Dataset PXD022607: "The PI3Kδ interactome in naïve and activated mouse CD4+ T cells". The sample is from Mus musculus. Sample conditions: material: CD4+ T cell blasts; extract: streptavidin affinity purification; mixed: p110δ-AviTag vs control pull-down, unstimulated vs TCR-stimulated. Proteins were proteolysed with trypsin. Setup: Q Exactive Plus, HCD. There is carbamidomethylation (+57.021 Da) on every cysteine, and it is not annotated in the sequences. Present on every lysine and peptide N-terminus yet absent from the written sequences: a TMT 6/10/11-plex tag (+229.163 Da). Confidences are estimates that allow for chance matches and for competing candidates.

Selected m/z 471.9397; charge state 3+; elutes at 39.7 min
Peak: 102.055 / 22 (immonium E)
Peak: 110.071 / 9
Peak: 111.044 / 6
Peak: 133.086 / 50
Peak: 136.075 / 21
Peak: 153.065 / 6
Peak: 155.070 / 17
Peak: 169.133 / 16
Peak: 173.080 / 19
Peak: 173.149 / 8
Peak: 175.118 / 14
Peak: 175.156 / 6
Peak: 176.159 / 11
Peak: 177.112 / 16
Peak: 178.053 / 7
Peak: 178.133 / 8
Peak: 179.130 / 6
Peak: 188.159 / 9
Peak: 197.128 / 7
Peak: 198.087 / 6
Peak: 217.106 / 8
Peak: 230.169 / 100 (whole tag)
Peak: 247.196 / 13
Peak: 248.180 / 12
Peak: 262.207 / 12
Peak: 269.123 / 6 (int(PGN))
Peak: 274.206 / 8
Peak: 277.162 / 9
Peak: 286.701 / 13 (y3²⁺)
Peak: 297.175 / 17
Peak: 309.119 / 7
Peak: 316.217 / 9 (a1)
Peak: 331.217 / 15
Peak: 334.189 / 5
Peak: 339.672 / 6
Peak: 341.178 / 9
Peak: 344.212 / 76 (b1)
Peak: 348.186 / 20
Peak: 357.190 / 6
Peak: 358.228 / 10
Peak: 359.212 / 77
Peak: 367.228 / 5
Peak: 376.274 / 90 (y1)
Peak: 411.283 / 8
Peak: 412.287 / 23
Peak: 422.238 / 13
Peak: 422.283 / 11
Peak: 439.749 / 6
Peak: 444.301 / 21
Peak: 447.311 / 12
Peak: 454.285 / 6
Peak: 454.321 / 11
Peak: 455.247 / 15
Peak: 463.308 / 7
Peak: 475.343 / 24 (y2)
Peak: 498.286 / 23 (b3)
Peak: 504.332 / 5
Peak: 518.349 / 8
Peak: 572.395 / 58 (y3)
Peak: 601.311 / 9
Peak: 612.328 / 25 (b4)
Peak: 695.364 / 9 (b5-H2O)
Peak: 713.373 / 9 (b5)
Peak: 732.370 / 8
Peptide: NPGNTEPVK (confidence 99%)
PTMs: only the fixed ones
Theoretical neutral mass: 1412.8029 Da
Share of listed intensity explained: 42%
Source protein: Pre-rRNA-processing protein TSR1 homolog (Tsr1, Q5SWD9)
Organism: Mus musculus
Stretches of unproven order: P2-G3